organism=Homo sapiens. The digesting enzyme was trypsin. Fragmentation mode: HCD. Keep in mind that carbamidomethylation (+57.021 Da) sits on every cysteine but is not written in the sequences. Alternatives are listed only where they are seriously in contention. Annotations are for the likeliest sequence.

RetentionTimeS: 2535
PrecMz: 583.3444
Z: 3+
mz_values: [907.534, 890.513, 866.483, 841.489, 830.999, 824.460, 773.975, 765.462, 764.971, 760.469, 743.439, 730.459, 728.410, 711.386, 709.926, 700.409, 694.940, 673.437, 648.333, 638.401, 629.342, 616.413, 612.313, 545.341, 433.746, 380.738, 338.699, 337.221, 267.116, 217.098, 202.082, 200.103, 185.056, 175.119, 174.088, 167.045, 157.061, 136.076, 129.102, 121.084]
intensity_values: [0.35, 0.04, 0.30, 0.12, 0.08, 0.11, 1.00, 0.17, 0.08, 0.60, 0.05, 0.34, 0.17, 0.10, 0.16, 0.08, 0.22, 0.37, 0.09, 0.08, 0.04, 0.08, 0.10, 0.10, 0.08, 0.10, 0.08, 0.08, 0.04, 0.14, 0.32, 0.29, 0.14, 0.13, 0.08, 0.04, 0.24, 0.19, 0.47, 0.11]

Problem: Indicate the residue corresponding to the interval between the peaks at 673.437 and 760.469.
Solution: The step is 87.032; serine (S) has residue mass 87.032 and matches it.

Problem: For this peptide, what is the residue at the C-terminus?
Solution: Lysine, written K.

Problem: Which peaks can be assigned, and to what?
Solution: y1-H2O 129.10, a2 174.09, b2-NH3 185.06, b2 202.08, y6²⁺ 337.22, y7²⁺ 380.74, b6-NH3 612.31, y5 616.41, b6 629.34, y11²⁺ 638.40, y6 673.44, y12²⁺ 694.94, a7 700.41, b7-NH3 711.39, b7 728.41, y13²⁺ 730.46, y7-NH3 743.44, y7 760.47, y14-H2O²⁺ 764.97, y14-NH3²⁺ 765.46, y14²⁺ 773.98, b8-NH3 824.46, y15²⁺ 831.00, b8 841.49, y8-NH3 890.51, y8 907.53

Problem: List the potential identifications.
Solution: SNSALRVLFSGSLRLK
Confidence: confident, 99%

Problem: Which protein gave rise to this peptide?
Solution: Collagen triple helix repeat-containing protein 1 (CTHRC1, Q96CG8), residues 133 to 148.

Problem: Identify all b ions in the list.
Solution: b2, b6, b7 and b8.